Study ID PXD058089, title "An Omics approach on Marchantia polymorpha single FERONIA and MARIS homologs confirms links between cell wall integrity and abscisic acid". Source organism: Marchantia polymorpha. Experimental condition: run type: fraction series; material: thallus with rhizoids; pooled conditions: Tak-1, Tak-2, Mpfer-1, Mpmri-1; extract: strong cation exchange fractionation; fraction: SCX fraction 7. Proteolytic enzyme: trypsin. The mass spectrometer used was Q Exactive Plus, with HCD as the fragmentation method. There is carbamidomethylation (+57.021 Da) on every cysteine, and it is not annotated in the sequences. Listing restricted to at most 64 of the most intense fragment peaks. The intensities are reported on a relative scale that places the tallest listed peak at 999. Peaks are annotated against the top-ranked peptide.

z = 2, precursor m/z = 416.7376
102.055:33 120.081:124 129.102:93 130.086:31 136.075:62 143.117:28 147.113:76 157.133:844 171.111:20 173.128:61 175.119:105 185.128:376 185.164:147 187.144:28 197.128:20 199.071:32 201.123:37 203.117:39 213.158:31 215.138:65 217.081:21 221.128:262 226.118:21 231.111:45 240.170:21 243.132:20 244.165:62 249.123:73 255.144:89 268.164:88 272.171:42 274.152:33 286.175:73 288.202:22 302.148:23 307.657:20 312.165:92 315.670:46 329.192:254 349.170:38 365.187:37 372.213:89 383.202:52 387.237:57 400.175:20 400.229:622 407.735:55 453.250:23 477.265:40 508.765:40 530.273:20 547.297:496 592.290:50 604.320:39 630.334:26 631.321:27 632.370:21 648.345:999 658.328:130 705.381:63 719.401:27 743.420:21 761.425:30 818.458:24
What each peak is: 648.345 = y6, 157.133 = a2, 400.229 = y4, 547.297 = y5, 185.128 = b2, 221.128 = int TF-CO, 329.192 = y3, 120.081 = imm F, 175.119 = y1, 312.165 = y3-NH3, 372.213 = y7-H2O^2, 255.144 = y2-NH3, 268.164 = b3-H2O, 286.175 = b3, 249.123 = int TF, 215.138 = int LT, 407.735 = p-H2O^2, 383.202 = y4-NH3, 315.670 = y6-H2O^2, 231.111 = int TF-H2O, 272.171 = y2, 274.152 = y5^2, 761.425 = y7, 187.144 = int LT-CO, 631.321 = y6-NH3, 630.334 = y6-H2O, 743.420 = y7-H2O, 226.118 = int AGP, 530.273 = y5-NH3, 197.128 = int LT-H2O
Peptide call: ALTFAGPR
Confidence: almost certain
PTMs: none | Calculated mass: 831.4603 Da | Mass error: +0.4 ppm | Measured neutral mass: 831.461 Da